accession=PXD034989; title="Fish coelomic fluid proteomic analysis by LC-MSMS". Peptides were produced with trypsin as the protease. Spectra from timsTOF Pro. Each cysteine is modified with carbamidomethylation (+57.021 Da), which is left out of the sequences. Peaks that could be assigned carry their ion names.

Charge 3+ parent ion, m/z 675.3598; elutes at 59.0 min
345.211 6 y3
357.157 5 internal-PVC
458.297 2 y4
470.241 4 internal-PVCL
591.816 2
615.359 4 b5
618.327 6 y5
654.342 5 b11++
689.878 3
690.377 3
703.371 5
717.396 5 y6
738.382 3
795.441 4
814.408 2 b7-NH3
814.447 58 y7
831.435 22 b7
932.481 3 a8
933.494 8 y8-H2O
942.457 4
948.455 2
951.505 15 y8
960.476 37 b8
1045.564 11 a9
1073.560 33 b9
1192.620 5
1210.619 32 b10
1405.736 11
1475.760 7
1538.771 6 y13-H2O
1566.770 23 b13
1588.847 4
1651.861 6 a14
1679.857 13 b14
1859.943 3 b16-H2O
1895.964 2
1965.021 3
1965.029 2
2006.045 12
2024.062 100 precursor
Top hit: RPITFTDEIHPVCLPTK
Certainty: almost certain, 99%
PTMs: only the fixed ones; Elemental formula: C91H146N24O26S; Calculated mass: 2023.0561 Da; Explained intensity: 85%; Cleavages seen: 9 of 16; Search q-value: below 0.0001; Neutral mass: 2023.058 Da; Stretches of unproven order: R1-F5, T6-D7, P15-K17